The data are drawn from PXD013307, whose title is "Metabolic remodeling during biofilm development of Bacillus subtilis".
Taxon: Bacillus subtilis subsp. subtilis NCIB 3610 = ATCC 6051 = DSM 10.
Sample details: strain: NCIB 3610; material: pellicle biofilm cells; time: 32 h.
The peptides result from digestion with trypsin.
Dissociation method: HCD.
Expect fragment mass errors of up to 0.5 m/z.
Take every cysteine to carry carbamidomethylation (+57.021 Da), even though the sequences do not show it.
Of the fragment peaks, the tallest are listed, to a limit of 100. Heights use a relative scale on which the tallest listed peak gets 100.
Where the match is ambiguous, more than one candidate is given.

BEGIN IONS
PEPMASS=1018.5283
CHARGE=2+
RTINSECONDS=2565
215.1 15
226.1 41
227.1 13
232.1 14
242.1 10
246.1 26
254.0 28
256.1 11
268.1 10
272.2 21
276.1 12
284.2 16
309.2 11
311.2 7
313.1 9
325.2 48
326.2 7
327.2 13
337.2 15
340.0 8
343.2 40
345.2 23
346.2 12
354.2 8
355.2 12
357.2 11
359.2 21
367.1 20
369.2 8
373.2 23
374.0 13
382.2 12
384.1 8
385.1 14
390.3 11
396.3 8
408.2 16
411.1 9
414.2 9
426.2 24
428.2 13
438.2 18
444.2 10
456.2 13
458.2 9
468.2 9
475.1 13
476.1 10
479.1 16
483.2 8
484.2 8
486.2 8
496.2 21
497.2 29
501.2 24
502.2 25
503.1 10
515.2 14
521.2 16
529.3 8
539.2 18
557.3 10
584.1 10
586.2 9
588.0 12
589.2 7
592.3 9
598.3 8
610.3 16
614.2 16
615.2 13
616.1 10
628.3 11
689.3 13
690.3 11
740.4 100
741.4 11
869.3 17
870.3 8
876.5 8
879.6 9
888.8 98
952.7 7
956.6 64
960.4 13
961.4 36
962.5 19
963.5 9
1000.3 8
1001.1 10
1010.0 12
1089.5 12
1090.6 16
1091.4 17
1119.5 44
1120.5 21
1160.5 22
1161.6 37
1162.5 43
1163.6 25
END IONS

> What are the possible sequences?
IGLTATASTTYSEPFHIAR
Confidence in the match: 0.99
Not ruled out: nothing close

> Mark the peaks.
246.1 (y2+); 256.1 (a3+); 284.2 (b3+); 357.2 (a4+); 359.2 (y3+); 367.1 (b4-H2O+); 385.1 (b4+); 428.2 (a5+); 438.2 (b5-H2O+); 456.2 (b5+); 496.2 (y4+); 529.3 (a6+); 557.3 (b6+); 610.3 (b7-H2O+); 628.3 (b7+); 740.4 (y6+); 741.4 (y6+ isotope); 869.3 (y7+); 870.3 (y7+ isotope); 956.6 (y8+); 1119.5 (y9+); 1120.5 (y9+ isotope)